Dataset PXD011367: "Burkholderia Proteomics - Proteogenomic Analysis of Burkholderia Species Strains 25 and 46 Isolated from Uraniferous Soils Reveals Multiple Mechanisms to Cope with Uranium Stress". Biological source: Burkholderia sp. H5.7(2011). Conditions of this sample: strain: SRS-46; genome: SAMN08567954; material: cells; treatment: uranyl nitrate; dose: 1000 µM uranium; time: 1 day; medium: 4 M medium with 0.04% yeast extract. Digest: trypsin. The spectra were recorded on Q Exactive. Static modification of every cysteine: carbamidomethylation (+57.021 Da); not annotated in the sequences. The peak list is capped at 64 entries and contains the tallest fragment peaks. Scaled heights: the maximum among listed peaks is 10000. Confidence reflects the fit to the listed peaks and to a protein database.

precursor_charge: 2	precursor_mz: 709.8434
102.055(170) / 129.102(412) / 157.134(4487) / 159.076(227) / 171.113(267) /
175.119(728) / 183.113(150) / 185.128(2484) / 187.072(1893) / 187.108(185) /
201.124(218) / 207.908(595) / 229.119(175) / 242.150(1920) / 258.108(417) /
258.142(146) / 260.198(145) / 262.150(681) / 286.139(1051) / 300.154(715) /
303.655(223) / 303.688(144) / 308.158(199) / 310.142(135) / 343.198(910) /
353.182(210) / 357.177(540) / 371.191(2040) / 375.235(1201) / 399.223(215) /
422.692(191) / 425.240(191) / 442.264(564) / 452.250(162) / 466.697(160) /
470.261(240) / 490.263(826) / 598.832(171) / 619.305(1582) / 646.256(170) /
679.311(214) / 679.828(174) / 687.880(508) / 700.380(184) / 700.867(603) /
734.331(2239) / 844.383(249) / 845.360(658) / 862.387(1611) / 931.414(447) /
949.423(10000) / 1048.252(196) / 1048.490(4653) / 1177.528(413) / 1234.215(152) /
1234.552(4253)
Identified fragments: 175.119 (y1+) | 262.150 (y2+) | 375.235 (y3+) | 490.263 (y4+) | 619.305 (y5+) | 734.331 (y6+) | 862.387 (y7+) | 949.423 (y8+) | 1048.490 (y9+) | 1177.528 (y10+) | 1234.552 (y11+) | 185.128 (b2+) | 242.150 (b3+) | 371.191 (b4+) | 470.261 (b5+) | 844.383 (y7-H2O+) | 845.360 (y7-NH3+) | 422.692 (y7-H2O++) | 931.414 (y8-H2O+) | 466.697 (y8-NH3++) | 353.182 (b4-H2O+) | 452.250 (b5-H2O+) | 157.134 (a2+) | 343.198 (a4+) | 442.264 (a5+) | 159.076 (internal-GE-CO) | 171.113 (internal-LG) | 183.113 (internal-LS-H2O) | 187.072 (internal-GE) | 187.108 (internal-VS) | 201.124 (internal-LS) | 229.119 (internal-EV) | 286.139 (internal-GEV) | 300.154 (internal-LGE) | 399.223 (internal-LGEV) | 102.055 (imm(E))
Proposed sequence: ALGEVSQDEDLSR
How sure: firm
Mods: none
Precursor error: +2.6 ppm